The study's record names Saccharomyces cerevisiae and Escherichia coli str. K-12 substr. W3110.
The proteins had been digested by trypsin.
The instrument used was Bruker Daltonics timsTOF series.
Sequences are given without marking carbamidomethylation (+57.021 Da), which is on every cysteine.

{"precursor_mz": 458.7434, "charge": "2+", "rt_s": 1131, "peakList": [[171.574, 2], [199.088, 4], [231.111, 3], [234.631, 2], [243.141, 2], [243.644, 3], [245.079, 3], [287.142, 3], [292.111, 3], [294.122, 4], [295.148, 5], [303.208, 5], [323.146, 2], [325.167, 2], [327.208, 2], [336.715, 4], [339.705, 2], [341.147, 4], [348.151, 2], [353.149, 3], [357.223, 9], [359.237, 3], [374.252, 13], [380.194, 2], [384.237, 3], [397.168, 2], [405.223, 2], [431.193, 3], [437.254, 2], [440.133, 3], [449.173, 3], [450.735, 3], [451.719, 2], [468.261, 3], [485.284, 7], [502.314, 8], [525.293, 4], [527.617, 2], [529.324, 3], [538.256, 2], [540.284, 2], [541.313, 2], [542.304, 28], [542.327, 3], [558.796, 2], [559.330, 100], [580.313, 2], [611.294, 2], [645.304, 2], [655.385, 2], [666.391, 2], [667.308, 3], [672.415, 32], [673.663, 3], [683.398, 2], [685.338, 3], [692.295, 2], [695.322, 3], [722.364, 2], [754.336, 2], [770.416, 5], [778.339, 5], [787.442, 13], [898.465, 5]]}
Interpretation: EDLGQAKR - 99%
Formula: C37H65N13O14; Monoisotopic mass: 915.4774 Da; Error: -5.6 ppm; From protein: Chaperonin GroEL (groEL, P0A6F7); Taxon: Escherichia coli; Measured neutral mass: 915.472 Da; Peptide ends: one end was not made by the enzyme; Order not fixed by the main ion series: K7-R8
Identified fragments: 243.141 -> y4-NH3++, 245.079 -> b2, 303.208 -> y2, 336.715 -> y6++, 357.223 -> y3-NH3, 374.252 -> y3, 397.168 -> b4-H2O, 485.284 -> y4-NH3, 502.314 -> y4, 542.304 -> y5-NH3, 559.330 -> y5, 655.385 -> y6-NH3, 672.415 -> y6, 770.416 -> y7-NH3, 787.442 -> y7